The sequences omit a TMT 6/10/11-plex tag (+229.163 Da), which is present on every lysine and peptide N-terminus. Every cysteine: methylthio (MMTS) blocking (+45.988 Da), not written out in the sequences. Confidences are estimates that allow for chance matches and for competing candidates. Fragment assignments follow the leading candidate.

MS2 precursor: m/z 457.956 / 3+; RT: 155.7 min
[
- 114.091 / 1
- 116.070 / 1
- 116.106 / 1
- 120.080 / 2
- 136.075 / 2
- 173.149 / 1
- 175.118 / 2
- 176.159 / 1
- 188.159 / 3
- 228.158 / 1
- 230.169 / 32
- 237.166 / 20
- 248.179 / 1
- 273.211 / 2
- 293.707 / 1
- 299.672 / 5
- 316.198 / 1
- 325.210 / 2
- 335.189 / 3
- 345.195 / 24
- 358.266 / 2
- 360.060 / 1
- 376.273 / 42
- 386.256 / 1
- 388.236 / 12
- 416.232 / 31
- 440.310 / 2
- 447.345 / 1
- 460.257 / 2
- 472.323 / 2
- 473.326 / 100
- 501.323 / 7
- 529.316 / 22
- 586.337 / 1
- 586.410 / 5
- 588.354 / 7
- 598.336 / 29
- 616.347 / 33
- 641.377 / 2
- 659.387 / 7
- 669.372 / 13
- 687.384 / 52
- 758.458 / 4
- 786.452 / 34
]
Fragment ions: 376.27 is y1 +K | 473.33 is y2 +P | 237.17 is y2^2 | 586.41 is y3 +L | 293.71 is y3^2 | 345.20 is b1 +D | 416.23 is b2 +A | 529.32 is b3 +L | 616.35 is b4 +S | 687.38 is b5 +A | 786.45 is b6 +V | 598.34 is b4-H2O | 669.37 is b5-H2O | 388.24 is a2 | 501.32 is a3 | 588.35 is a4 | 659.39 is a5 | 758.46 is a6 | 230.17 is whole tag
Proposed sequence: DALSAVLPK
Conf.: 0.99
Other possibilities: none
PTMs: only the fixed ones
Elemental formula: C57[13C]8H112N12[15N]2O17
Cleavages seen: 8 of 8
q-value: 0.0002
Order taken from the database: none

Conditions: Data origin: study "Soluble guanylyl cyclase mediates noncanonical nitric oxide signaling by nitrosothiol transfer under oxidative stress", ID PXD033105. Organisms in this study: Mus musculus and Rattus norvegicus. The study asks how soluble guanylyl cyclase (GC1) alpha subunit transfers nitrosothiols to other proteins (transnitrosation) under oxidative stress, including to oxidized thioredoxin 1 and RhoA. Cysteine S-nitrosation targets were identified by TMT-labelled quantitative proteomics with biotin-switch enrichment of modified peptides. Proteins digested with trypsin, TMT 10-plex labelled, pooled, high-pH RP fractionated; biotinylated (formerly S-nitrosated) peptides enriched by avidin affinity; nano-LC C18 on Orbitrap, data-dependent CID MS/MS. The protease here was trypsin. Which instrument? Q Exactive HF.